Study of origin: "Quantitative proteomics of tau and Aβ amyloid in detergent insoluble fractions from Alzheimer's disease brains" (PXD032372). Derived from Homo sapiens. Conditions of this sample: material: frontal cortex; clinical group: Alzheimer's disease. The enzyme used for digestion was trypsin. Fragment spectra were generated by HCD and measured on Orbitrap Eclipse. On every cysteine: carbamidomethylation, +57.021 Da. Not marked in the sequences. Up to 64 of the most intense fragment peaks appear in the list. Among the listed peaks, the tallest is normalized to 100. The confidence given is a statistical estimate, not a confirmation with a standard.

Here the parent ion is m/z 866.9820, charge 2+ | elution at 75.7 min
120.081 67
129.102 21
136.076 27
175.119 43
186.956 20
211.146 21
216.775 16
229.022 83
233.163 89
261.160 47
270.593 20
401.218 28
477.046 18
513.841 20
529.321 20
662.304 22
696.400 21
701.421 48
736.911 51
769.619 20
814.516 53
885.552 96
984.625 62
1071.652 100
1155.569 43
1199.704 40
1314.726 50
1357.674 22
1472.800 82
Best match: FISADQSVALGELVKR
How sure: 99%
Modifications: none; Calculated monoisotopic mass: 1731.9519 Da; Intensity explained: 70%; Cleavages seen: 9 of 15; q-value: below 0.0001; Protein match: Heat shock 70 kDa protein 12A (HSPA12A, O43301); Location: 571-586; Protein's organism: Homo sapiens; Observed mass: 1731.949 Da
Annotated peaks:
120.081 67 immonium F
129.102 21 n/a
136.076 27 n/a
175.119 43 y_1
186.956 20 n/a
211.146 21 n/a
216.775 16 n/a
229.022 83 n/a
233.163 89 a_2
261.160 47 b_2
270.593 20 n/a
401.218 28 b_4-18
477.046 18 n/a
513.841 20 n/a
529.321 20 n/a
662.304 22 b_6
696.400 21 n/a
701.421 48 y_6
736.911 51 y_14^2
769.619 20 n/a
814.516 53 y_7
885.552 96 y_8
984.625 62 y_9
1071.652 100 y_10
1155.569 43 n/a
1199.704 40 y_11
1314.726 50 y_12
1357.674 22 n/a
1472.800 82 y_14